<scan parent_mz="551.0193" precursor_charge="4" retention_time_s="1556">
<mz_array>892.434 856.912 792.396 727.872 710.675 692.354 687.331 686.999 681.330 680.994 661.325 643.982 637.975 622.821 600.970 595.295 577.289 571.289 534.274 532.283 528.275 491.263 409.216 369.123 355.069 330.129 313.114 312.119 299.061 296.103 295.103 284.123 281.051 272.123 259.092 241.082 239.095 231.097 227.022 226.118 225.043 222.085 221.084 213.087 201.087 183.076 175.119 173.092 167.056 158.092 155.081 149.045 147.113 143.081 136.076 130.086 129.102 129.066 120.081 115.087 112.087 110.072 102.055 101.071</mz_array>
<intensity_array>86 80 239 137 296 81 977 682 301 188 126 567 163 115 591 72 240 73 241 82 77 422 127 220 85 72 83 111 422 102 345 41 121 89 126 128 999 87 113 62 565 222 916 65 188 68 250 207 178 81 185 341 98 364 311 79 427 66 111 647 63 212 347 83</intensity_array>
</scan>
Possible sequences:
* AAEEAEEARVQAEREAAQSR - 99%
Mods: none
Formula: C87H145N31O36
Theoretical neutral mass: 2200.0469 Da
Mass error: +0.6 ppm
Backbone bonds with an ion: 12 of 19
Protein match: Plectin (PLEC, Q15149)
Species: Homo sapiens
Matched peaks: imm Q at 101.071; imm E at 102.055; imm R-17 at 112.087; a2 at 115.087; b2 at 143.081; y1-17 at 158.092; y1 at 175.119; b3 at 272.123; internal-AEE-18 at 312.119; internal-AEE at 330.129; y7^2+ at 409.216; y13^3+ at 491.263; y5 at 532.283; y14^3+ at 534.274; y15^3+ at 577.289; y16^3+ at 600.970; y11^2+ at 622.821; y17^3+ at 643.982; y6 at 661.325; y18^3+ at 686.999; y18^3+ isotope at 687.331; y12-17^2+ at 692.354; y19^3+ at 710.675; y13-17^2+ at 727.872; y14-17^2+ at 792.396; y15-17^2+ at 856.912; y16-17^2+ at 892.434

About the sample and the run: Origin (species): Homo sapiens. Recorded for this sample: material: primary fibroblasts; treatment: interleukin 1-beta; extract: cytoplasmic fraction; method: Q Exactive, data-dependent, label-free. Digested with trypsin. The fragmentation method was HCD.